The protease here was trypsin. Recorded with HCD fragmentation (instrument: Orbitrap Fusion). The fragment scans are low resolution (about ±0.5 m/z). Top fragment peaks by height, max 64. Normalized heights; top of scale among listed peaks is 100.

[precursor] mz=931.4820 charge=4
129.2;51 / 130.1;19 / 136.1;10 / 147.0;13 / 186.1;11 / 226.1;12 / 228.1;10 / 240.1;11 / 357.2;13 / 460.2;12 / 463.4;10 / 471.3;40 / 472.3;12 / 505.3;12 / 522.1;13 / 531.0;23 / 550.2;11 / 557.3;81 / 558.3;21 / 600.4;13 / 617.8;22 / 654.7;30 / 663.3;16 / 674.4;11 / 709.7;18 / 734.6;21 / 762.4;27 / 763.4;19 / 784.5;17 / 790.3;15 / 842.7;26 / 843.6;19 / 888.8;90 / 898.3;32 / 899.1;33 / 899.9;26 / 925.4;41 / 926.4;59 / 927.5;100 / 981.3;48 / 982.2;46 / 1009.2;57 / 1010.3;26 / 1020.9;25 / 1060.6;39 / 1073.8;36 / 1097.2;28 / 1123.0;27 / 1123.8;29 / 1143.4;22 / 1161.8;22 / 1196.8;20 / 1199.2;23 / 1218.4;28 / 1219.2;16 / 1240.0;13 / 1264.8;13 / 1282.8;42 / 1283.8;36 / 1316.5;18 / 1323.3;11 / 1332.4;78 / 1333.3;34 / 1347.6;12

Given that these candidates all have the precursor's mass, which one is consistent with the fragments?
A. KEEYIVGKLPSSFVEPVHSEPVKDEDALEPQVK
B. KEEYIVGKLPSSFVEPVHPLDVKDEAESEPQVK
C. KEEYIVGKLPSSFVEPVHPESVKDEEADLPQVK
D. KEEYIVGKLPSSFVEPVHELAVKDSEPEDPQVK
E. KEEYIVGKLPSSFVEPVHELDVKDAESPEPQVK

Best fit: A

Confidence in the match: 0.99
Fragment matches: y1-18 129.2, Imm-Y 136.1, y1 147.0, y2-18 228.1, b2-18 240.1, y3-17 or y6^2+ 357.2, y4 471.3, y4 13C 472.3, b9^2+ 531.0, b4 550.2, y5 600.4, b5 663.3, y13^2+ 734.6, b6 762.4, y7 784.5, y15^2+ 842.7, y24^3+ 888.8, b24^3+ 899.1, y18^2+ 1009.2, y28^3+ or b18^2+ 1020.9, b9 1060.6, y19^2+ 1073.8, y20^2+ 1123.0, y21^2+ 1196.8, y32^3+ 1199.2, y24-18^2+ 1323.3, y24^2+ 1332.4